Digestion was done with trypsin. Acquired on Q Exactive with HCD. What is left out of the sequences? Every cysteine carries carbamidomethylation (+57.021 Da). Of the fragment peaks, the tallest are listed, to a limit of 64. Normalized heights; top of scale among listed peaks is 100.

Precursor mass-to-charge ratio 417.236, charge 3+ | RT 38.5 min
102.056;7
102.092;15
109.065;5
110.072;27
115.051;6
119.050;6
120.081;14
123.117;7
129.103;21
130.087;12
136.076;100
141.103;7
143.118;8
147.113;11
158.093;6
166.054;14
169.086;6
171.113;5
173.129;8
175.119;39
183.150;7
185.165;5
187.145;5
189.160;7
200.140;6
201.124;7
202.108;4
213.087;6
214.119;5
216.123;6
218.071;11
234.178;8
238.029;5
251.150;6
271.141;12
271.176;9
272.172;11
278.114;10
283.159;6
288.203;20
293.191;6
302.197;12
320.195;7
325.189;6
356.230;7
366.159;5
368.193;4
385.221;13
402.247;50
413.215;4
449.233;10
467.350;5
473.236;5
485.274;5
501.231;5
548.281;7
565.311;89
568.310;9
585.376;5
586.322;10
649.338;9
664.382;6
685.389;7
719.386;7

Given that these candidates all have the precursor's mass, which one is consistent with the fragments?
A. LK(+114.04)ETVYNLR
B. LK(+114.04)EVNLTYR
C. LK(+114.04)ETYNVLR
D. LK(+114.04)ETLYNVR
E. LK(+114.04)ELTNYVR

Option A: LK(+114.04)ETVYNLR. In terms of matched b and y ions, the counts are 10 for A, 3 for B, 6 for C, 5 for D and 3 for E.

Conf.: 99%
Explained peaks: 102.056 [immonium E], 136.076 [immonium Y], 158.093 [y1-NH3], 173.129 [int(TV-CO)], 175.119 [y1], 201.124 [int(TV)], 271.176 [y2-NH3], 278.114 [int(YN)], 283.159 [y4++], 288.203 [y2], 356.230 [b2], 385.221 [y3-NH3], 402.247 [y3], 473.236 [b7-NH3++], 485.274 [b3], 548.281 [y4-NH3], 565.311 [y4], 568.310 [b4-H2O], 586.322 [b4], 664.382 [y5], 685.389 [b5]